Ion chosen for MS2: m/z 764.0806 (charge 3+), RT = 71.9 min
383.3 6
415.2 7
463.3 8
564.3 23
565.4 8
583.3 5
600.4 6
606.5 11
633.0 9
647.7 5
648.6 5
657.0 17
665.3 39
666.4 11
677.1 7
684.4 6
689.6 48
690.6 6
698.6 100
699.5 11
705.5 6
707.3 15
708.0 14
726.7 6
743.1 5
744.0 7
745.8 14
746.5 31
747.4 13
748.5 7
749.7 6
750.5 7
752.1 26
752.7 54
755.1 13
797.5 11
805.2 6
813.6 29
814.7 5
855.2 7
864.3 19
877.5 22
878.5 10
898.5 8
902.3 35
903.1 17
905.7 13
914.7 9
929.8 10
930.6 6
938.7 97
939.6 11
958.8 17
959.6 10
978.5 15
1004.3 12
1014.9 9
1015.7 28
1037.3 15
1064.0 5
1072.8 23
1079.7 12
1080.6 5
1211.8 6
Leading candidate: LGLMPERPAFVTTIVTTNMAK
ID confidence: very high
Modified residues: none | Formula: C102H172N26O29S2 | Bonds covered: 11 of 20 | Organism: Butyrivibrio fibrisolvens | Measured neutral mass: 2289.220 Da
Assigned peaks: 698.6 -> b13-H2O(2+) or y13(2+); 938.7 -> y17(2+); 665.3 -> y6; 746.5 -> y7-H2O; 813.6 -> b15(2+); 564.3 -> y5; 1072.8 -> b20(2+); 877.5 -> y8; 864.3 -> b16(2+); 657.0 -> b12(2+); 1037.3 -> b19(2+); 707.3 -> b13(2+); 978.5 -> y9; 905.7 -> b17-H2O(2+); 755.1 -> b14-H2O(2+); 1004.3 -> y18(2+); 1079.7 -> y10; 797.5 -> b7; 666.4 -> y6 M+1; 606.5 -> b11(2+); 878.5 -> y8 M+1; 914.7 -> b17(2+); 463.3 -> y4; 565.4 -> y5 M+1; 415.2 -> b4; 1211.8 -> b11; 1080.6 -> y10 M+1

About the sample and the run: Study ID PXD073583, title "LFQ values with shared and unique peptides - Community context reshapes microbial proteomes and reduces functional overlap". Cell pellets sonicated, proteins separated by SDS-PAGE with in-gel digestion, or S-Trap plus basic pH reversed-phase fractionation for pairwise pellets; supernatants enriched with StrataClean beads then gel. C18 nanoLC, CID data-dependent MS/MS on LTQ Orbitrap, Velos Pro or Elite. Sample conditions: medium: YCFA medium. The protease here was trypsin. Fragmentation technique: CID. Fragment tolerance: 0.5 m/z.